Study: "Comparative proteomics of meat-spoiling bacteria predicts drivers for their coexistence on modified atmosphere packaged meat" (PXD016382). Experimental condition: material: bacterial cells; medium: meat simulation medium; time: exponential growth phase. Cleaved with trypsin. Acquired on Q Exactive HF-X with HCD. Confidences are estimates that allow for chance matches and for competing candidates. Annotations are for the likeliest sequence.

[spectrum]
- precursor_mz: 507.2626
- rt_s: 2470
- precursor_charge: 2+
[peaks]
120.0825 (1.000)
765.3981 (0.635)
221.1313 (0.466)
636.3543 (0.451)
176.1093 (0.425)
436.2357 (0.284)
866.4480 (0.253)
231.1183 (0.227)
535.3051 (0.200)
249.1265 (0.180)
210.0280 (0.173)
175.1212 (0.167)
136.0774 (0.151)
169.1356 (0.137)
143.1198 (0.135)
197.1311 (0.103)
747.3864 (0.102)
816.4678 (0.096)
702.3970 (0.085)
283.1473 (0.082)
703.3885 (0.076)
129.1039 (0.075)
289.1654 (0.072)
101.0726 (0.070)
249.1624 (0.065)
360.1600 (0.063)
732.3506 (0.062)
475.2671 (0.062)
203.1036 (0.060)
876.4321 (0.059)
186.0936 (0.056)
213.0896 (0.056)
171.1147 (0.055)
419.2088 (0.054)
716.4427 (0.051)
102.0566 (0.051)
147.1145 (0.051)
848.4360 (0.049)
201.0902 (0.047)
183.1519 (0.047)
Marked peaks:
102.0566: immonium E
120.0825: immonium F
175.1212: y1
221.1313: a2
231.1183: b2-H2O
249.1265: b2
289.1654: y2
360.1600: b3-H2O
419.2088: y3-NH3
436.2357: y3
535.3051: y4
636.3543: y5
747.3864: y6-H2O
765.3981: y6
848.4360: y7-H2O
866.4480: y7
First choice: FTETVFNR (99%)
Mods: none; Formula: C46H68N12O14; Monoisotopic mass: 1012.4978 Da; Bonds covered: 7 of 7; Measured neutral mass: 1012.511 Da; Stretches of unproven order: none